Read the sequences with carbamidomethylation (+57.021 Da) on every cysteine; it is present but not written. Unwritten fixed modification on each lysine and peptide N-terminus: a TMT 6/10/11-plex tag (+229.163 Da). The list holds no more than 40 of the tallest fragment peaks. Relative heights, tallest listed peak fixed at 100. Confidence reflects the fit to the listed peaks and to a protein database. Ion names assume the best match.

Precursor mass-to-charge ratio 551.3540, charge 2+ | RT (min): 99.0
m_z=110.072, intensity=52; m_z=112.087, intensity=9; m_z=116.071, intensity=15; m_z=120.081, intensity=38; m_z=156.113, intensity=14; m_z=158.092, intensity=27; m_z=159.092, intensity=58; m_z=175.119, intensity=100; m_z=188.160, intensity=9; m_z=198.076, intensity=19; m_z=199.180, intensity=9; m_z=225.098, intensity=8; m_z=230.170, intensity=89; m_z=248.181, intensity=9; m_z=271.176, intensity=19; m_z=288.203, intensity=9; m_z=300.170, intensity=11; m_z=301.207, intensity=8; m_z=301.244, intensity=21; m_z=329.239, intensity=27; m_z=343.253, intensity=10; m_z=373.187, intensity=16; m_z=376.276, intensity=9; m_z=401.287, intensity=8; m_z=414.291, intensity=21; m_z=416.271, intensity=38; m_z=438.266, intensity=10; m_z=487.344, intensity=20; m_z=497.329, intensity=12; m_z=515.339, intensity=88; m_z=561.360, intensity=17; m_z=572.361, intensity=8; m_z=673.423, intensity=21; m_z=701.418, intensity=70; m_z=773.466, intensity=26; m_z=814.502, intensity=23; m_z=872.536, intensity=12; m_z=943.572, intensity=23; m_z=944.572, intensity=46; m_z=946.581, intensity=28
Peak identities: 175.119 (y1 +R); 288.203 (y2 +L); 401.287 (y3 +L); 773.466 (y6 +SVW); 329.239 (b1 +V); 416.271 (b2 +S); 515.339 (b3 +V); 701.418 (b4 +W); 814.502 (b5 +L); 158.092 (y1-NH3); 271.176 (y2-NH3); 497.329 (b3-H2O); 301.244 (a1); 487.344 (a3); 673.423 (a4); 300.170 (WL internal); 373.187 (SVW internal); 112.087 (immonium R-NH3); 159.092 (immonium W); 230.170 (whole tag)
Top hit: VSVWLLR 99%
Elemental formula: C50[13C]4H89N12[15N]O11 | Error: +2.3 ppm | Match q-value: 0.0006 | Protein: UDP-glucuronosyltransferase 1A6 (UGT1A6, P19224) | Organism: Homo sapiens | Neutral mass: 1100.693 Da

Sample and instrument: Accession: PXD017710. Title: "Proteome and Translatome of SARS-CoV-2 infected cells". The analysed material came from Homo sapiens. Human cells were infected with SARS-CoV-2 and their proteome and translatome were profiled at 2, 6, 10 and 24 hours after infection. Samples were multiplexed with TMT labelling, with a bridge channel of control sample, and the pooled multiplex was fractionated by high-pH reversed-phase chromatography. Sample details: run type: fraction series; material: cells; fraction: 8. Protein digestion was performed with trypsin. Setup: Q Exactive HF, HCD.